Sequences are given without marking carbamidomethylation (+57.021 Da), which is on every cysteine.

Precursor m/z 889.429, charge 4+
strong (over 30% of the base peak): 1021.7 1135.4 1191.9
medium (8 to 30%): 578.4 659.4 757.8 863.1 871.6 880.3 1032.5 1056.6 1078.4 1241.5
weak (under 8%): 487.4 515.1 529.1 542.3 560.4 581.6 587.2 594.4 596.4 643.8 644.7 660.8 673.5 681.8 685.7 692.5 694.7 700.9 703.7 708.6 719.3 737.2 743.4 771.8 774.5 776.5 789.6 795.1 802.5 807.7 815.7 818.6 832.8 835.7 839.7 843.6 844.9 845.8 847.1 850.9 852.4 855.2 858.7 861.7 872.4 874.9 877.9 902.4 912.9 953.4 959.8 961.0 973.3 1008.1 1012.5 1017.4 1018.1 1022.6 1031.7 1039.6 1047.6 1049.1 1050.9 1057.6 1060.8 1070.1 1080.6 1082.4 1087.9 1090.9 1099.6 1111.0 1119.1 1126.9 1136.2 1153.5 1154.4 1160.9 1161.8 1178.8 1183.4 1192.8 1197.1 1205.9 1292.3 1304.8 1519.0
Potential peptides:
1. CVQTAVDAGATVINIPDTVGYSYHDEYAHIFK (prob. 99%)
Modifications: only the fixed ones
Molecular formula: C159H236N40O51S
Theoretical neutral mass: 3553.6824 Da
Share of listed intensity explained: 42%
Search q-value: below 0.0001
Protein match: 2-isopropylmalate synthase (leuA, A6QIQ3)
Position in protein: 154-185
Measured neutral mass: 3553.687 Da
Residues the ladder does not order: C1-A5, D7-G9, A10-T11, P16-D17, T18-K32
Identified fragments: [(1021.7, "y17(2+)"), (1191.9, "y20(2+)"), (1135.4, "y19(2+)"), (1078.4, "y18(2+)"), (863.1, "b17(2+)"), (1056.6, "y29(3+) or b11-H2O"), (1241.5, "y21(2+)"), (659.4, "b6"), (560.4, "b5"), (902.4, "b9")]

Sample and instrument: Source species: Staphylococcus aureus subsp. aureus str. Newman. The study examines how a T-box riboswitch and RNase III/RNase J-mediated RNA decay control the methionine biosynthesis operon metICFE-mdh in Staphylococcus aureus. For proteomics, bacteria grown in chemically defined medium without methionine were given methionine and sampled over time, both for label-free protein quantification and for protein half-life determination by a SILAC-style heavy/light arginine and lysine medium switch. Protein cleavage by trypsin. Precursors were fragmented using CID. Fragment masses are of low resolution, good to about 0.5 m/z.